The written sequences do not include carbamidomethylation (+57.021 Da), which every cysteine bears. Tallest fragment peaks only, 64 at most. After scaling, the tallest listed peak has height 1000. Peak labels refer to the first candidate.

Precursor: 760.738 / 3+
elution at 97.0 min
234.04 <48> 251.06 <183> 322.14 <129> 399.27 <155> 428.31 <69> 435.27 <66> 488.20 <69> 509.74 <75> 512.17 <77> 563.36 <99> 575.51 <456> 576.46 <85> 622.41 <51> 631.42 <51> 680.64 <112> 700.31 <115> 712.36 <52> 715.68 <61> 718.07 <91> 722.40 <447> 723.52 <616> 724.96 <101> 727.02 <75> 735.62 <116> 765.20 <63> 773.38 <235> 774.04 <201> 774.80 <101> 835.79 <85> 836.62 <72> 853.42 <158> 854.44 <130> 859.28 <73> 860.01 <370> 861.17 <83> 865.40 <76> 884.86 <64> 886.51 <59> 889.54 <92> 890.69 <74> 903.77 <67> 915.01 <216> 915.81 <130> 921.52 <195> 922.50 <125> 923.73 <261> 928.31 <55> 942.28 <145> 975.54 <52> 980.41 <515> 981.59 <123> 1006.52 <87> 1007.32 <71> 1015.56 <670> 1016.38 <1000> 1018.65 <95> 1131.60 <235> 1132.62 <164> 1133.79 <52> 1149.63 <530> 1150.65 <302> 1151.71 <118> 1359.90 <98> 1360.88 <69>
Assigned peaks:
- b2+, 251.06
- b3+, 322.14
- y4+, 399.27
- b4+, 435.27
- b9++, 509.74
- y5+, 512.17
- b5+, 563.36
- y11++, 575.51
- y13++, 680.64
- y7+, 722.40
- y20+++, 723.52
- b7+, 735.62
- y14++, 773.38
- y8+, 853.42
- b16++, 884.86
- b8+, 921.52
- b8+ iso1, 922.50
- y17++, 923.73
- y18++, 980.41
- y19-H2O++, 1006.52
- y19++, 1015.56
- b9+, 1018.65
- b10+, 1131.60
- b10+ iso1, 1132.62
- y11+, 1149.63
- y11+ iso1, 1150.65
- y13+, 1359.90
- y13+ iso1, 1360.88
Candidate: LHALQGDWPLPAKMPLIGGHE
Probability correct: 0.99
Alternative assignments: nothing close
Calculated mass: 2279.1885 Da
Explained intensity: 59%
Bonds covered: 13 of 20
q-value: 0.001
Taxon: Schizosaccharomyces pombe
Precursor neutral mass: 2279.192 Da
Peptide ends: one end was not made by the enzyme

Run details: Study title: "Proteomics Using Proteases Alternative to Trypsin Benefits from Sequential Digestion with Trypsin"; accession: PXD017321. Sample: Schizosaccharomyces pombe OY26. Experimental condition: strain: oy26; material: whole cell lysate; extract: in-gel digest with GluC. The digestion used Glu-C. Mass spectrometer: LTQ Orbitrap Elite. Fragmentation method: CID. Low-resolution MS/MS; allow 0.5 m/z on fragment masses.